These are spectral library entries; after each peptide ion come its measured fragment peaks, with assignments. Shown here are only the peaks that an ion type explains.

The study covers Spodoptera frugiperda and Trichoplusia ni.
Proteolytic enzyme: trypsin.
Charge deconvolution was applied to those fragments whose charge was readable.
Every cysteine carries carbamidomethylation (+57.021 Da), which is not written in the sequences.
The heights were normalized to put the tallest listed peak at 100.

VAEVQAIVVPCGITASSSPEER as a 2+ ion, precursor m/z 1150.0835
171.112:2.9 <b2>
175.119:1.1 <y1>
284.195:1.1 <int. AIV>
299.171:3.8 <int. VQA>
300.154:6.1 <b3>
304.161:2.7 <y2>
313.186:2.5 <int. QAI>
383.266:1.1 <int. AIVV>
399.225:3.0 <b4>
412.255:3.3 <int. VQAI>
428.211:2.9 <int. AEVQ>
527.283:2.1 <b5>
530.257:2.4 <y4>
598.318:9.1 <b6>
683.410:1.2 <a7>
711.403:9.4 <b7>
810.470:4.6 <b8>
963.427:2.2 <y9>
1372.618:3.7 <y13-H2O>
1390.628:100.0 <y13>
1489.696:28.5 <y14>
1588.762:30.5 <y15>
1701.852:13.9 <y16>
Probability: 99%